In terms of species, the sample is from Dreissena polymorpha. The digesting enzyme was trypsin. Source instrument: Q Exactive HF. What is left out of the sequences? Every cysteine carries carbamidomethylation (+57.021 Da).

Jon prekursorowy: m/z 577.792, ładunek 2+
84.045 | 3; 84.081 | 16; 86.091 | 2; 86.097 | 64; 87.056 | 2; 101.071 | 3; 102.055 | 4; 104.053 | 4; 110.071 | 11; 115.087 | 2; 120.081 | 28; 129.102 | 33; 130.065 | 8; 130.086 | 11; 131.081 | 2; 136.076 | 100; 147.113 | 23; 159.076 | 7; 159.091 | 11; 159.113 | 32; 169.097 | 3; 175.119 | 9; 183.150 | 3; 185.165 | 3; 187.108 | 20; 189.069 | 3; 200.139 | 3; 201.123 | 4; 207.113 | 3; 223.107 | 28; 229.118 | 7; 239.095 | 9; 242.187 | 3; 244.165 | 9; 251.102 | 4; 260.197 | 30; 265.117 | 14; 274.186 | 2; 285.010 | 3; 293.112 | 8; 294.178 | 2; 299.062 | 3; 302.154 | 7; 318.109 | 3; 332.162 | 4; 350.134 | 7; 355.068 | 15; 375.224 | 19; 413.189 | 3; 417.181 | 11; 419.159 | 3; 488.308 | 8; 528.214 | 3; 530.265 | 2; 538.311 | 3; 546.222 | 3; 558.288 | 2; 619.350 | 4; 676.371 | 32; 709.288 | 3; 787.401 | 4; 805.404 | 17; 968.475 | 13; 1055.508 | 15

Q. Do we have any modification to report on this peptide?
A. The answer is no.

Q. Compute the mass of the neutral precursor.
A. 1153.569 Da, calculated as (m/z − 1.00728) × 2.

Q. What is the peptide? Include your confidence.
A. VSYEGMIDLK, confident, 99%

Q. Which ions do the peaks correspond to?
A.
- 136.076: Y immonium
- 86.097: L/I immonium
- 129.102: y1-H2O
- 159.113: a2
- 676.371: y6
- 260.197: y2
- 223.107: int(SY-CO)
- 147.113: y1
- 187.108: b2
- 375.224: y3
- 84.081: K-NH3 immonium
- 1055.508: y9
- 265.117: int(YE-CO)
- 968.475: y8
- 417.181: int(GMID)
- 130.086: y1-NH3
- 293.112: int(YE)
- 488.308: y4
- 350.134: int(YEG)
- 229.118: int(ID)
- 302.154: int(GMI)
- 201.123: int(ID-CO)
- 332.162: b3-H2O
- 102.055: E immonium
- 104.053: M immonium
- 619.350: y5
- 787.401: y7-H2O
- 251.102: int(SY)
- 242.187: y2-H2O
- 84.045: E-H2O immonium
- 189.069: int(GM)
- 169.097: b2-H2O